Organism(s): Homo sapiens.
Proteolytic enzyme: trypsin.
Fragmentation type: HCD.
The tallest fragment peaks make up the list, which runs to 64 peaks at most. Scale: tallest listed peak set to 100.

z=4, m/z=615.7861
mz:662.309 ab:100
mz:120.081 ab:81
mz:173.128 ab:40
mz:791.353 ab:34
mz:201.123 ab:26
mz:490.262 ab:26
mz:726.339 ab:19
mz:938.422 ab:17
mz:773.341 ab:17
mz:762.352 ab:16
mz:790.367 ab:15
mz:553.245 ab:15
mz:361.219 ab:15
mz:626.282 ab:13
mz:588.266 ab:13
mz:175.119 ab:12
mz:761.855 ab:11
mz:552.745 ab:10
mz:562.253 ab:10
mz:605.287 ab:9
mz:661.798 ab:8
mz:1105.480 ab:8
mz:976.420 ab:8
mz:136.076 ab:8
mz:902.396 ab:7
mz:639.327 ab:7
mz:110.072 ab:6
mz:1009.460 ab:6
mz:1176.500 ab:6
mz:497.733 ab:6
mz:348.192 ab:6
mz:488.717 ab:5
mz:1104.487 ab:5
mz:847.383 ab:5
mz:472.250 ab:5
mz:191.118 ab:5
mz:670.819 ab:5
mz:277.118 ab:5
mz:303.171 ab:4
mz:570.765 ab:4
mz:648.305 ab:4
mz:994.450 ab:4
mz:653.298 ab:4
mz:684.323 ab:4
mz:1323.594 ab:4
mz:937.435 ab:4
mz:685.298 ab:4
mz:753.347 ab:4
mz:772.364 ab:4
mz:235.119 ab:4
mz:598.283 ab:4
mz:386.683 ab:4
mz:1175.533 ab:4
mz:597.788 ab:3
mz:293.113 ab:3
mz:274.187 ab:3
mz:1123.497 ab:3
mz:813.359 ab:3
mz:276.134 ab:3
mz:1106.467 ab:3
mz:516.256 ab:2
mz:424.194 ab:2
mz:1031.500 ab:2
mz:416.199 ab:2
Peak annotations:
- 175.119: y1+ +R
- 274.187: y2+ +V
- 361.219: y3+ +S
- 490.262: y4+ +E
- 605.287: y5+ +D
- 662.309: y6+ +G
- 791.353: y7+ +Q[+0.9840]
- 938.422: y8+ +F
- 1009.460: y9+ +A
- 201.123: b2+ +SL
- 348.192: b3+ +F
- 639.327: b6+ +PGH
- 1031.500: b10+
- 516.256: b10++
- 597.788: b11++ +Y
- 726.339: b13++ +EQ
- 761.855: b14++ +A
- 472.250: y4-H2O+
- 588.266: y5-NH3+
- 773.341: y7-H2O+
- 902.396: y16-H2O++
- 653.298: b12-H2O++
- 753.347: b14-NH3++
- 173.128: a2+
- 235.119: HP internal
- 277.118: FQ[+0.9840] internal
- 293.113: YE internal
- 685.298: PHSAYE internal
- 110.072: imm(H)
- 120.081: imm(F)
- 136.076: imm(Y)
- 762.352: b14++ isotope
What it could be:
1. SLFPGHPHSAYEQAFQ[+0.9840]GDESVR [0.98]
Mods: deamidation on Q16
Molecular formula: C109H154N30O36
Theoretical neutral mass: 2459.1142 Da
Precursor mass error: +0.4 ppm
Intensity explained: 74%
Protein match: Prolow-density lipoprotein receptor-related protein 1 (LRP1, Q07954)
Residues: 3880-3901
Organism: Homo sapiens
Measured neutral mass: 2459.115 Da
Residues whose order the peaks leave open: S1-L2, P4-H6, P7-A10, E12-Q13